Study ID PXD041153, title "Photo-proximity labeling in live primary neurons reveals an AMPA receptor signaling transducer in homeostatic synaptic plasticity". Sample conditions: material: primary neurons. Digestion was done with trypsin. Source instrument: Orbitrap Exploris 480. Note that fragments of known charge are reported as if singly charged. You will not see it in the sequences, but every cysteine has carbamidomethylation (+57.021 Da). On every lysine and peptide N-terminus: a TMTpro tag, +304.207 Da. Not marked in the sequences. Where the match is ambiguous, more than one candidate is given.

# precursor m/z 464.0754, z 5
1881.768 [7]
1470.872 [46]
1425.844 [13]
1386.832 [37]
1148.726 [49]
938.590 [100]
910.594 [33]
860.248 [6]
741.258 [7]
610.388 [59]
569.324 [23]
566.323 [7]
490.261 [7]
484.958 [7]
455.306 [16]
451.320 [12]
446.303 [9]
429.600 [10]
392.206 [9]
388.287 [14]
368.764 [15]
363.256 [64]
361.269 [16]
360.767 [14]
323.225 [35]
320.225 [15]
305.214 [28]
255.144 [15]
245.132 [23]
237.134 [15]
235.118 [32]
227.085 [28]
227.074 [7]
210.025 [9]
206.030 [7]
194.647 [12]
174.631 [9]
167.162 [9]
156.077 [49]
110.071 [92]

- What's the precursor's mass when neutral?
  The m/z less the proton mass (1.00728), all multiplied by 5, is 2315.341 Da.

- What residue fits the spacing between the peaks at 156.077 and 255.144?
  Observed 99.067, residue mass 99.068, matched to valine (V).

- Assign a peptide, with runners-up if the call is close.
  1. NSKPIHTTILNPHVH - secure

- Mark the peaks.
  156.08 [y(1) +H] | 255.14 [y(2) +V] | 392.21 [y(3) +H] | 245.13 [y(4)^2+ +P] | 938.59 [b(3) +NSK] | 1148.73 [b(5) +PI] | 1386.83 [b(7) +HT] | 237.13 [y(2)-H2O] | 910.59 [a(3)] | 235.12 [internal-PH] | 110.07 [imm. H] | 305.21 [tag ion]

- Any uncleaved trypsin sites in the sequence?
  No.

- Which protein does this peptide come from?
  Calcium/calmodulin-dependent protein kinase type II subunit beta (Camk2b, P08413), residues 470 to 484 (shared; other genes: 2).

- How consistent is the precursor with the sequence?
  Error in ppm: +2.0 (calculated m/z 464.0745).